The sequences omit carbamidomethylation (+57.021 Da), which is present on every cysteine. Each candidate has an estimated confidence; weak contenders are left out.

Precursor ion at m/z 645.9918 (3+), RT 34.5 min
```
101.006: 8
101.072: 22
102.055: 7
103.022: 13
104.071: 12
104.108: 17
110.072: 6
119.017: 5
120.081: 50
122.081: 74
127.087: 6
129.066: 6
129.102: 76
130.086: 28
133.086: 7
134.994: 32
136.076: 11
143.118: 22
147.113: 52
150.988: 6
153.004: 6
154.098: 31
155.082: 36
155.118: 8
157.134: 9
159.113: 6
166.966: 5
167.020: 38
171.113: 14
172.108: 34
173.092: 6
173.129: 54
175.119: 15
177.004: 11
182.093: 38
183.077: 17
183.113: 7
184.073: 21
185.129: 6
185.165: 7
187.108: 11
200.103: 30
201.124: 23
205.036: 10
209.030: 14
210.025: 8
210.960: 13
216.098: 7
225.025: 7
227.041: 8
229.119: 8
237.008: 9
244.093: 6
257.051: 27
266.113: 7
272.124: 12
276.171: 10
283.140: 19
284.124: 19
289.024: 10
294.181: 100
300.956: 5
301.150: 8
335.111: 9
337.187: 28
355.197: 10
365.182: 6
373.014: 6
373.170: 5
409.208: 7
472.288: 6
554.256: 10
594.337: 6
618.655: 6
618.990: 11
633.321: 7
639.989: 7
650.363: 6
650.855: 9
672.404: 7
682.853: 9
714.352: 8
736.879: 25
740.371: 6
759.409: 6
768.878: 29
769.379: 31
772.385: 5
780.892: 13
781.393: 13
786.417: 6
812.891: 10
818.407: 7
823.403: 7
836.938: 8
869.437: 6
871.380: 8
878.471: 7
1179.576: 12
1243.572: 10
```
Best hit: QATVGDVNTARPGM[+15.9949]LDFK 0.98
Molecular formula: C82H134N24O28S | Calculated mass: 1934.9520 Da | Precursor mass error: +0.8 ppm | Cleavages seen: 10 of 17 | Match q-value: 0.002 | Protein: ACB domain-containing protein (BOX15_Mlig011452g1, A0A267GI81) | Species: Macrostomum lignano
Explained peaks: a1 at 101.07, imm(F) at 120.08, y1-H2O at 129.10, y1-NH3 at 130.09, y1 at 147.11, a2 at 172.11, b2-H2O at 182.09, b2-NH3 at 183.08, b2 at 200.10, internal VGD at 272.12, y2-H2O at 276.17, b3-H2O at 283.14, b3-NH3 at 284.12, y2 at 294.18, b3 at 301.15, internal TVGD at 373.17, y3 at 409.21, b6-H2O at 554.26, y11^2+ at 633.32, precursor-H2O^3+ at 639.99, y12-CH4SO^2+ at 650.86, y12^2+ at 682.85, y14-CH4SO^2+ at 736.88, y13^2+ at 740.37, y7-CH4SO at 759.41, y14^2+ at 768.88, y14^2+ 13C at 769.38, y15-CH4SO^2+ at 786.42, b16-H2O^2+ at 812.89, y15^2+ at 818.41, y7 at 823.40

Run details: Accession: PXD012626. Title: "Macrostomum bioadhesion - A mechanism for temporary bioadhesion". The sample analysed here came from Macrostomum lignano. Recorded for this sample: strain: DV1. Protease for the digest: trypsin. Note that the data were acquired on Q Exactive with HCD fragmentation.